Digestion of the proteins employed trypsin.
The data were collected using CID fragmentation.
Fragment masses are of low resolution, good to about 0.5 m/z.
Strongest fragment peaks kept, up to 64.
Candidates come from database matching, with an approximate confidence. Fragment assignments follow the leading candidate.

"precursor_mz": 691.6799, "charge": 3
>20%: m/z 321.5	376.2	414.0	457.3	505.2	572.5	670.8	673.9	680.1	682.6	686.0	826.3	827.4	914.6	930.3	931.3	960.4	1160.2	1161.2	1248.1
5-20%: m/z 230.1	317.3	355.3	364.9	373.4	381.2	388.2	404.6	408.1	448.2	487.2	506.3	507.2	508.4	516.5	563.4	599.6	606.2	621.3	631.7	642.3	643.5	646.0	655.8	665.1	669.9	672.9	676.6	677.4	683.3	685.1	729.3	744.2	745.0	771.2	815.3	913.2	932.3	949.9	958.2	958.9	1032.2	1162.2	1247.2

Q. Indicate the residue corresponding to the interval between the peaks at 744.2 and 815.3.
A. A gap of 71.1 fits alanine (A), residue mass 71.0.

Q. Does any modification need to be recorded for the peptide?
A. Yes, list a TMT 6/10/11-plex tag on the N-terminus and a TMT 6/10/11-plex tag on K15.

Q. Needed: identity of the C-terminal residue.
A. Lysine [K].

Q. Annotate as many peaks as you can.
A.
| m/z | ion |
|---|---|
| 376.2 | y1 |
| 505.2 | y2 |
| 642.3 | y3 |
| 321.5 | y3++ |
| 826.3 | y5 |
| 572.5 | y8++ |
| 665.1 | y10++ |
| 388.2 | b2 |
| 744.2 | b5 |
| 815.3 | b6 |
| 930.3 | b7 |
| 516.5 | b8++ |
| 1160.2 | b9 |
| 672.9 | b11++ |
| 487.2 | y2-H2O |
| 507.2 | b8-H2O++ |
| 729.3 | y4 or y11++ |
| 506.3 | y2 M+1 |
| 931.3 | b7 M+1 |

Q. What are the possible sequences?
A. [+229.1629]-TGNNQADTESPSHEK[+229.1629]
ID confidence: 0.99